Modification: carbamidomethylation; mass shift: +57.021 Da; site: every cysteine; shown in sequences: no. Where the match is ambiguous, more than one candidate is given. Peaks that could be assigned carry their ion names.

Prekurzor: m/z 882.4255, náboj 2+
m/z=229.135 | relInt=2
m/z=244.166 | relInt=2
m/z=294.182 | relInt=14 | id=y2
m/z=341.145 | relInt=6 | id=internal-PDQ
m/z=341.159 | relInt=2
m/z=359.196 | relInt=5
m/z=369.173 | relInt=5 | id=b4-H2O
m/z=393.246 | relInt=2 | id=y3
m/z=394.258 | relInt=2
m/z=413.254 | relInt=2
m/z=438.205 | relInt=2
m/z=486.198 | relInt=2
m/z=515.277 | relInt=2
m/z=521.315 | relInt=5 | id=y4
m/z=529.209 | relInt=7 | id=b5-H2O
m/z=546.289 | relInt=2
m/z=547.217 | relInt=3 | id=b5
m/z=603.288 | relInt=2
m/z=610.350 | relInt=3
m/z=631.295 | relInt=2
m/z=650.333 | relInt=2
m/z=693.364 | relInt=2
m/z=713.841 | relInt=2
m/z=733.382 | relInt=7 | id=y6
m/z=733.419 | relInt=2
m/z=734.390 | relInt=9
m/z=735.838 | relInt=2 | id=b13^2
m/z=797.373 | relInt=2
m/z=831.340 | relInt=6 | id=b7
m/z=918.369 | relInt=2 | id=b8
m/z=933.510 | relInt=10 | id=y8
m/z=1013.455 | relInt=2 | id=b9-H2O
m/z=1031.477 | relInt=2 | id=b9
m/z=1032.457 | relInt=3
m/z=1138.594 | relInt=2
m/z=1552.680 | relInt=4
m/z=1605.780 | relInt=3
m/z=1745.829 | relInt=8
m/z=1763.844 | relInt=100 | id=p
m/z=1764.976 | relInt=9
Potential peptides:
1) (fo)-LTGSCFHSLPDQVFK - good, 85%
2) something unlisted - speculative, 15%
Molecular formula: C79H118N20O24S; Share of listed intensity explained: 70%; Bond coverage: 7 of 14; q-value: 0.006; Measured neutral mass: 1762.836 Da; Residues the ladder does not order: L1-C5, F6-H7, P10-D11, F14-K15

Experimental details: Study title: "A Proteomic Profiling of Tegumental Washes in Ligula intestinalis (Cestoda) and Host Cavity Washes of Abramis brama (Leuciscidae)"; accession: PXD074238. Protease: trypsin. The instrument was timsTOF Pro.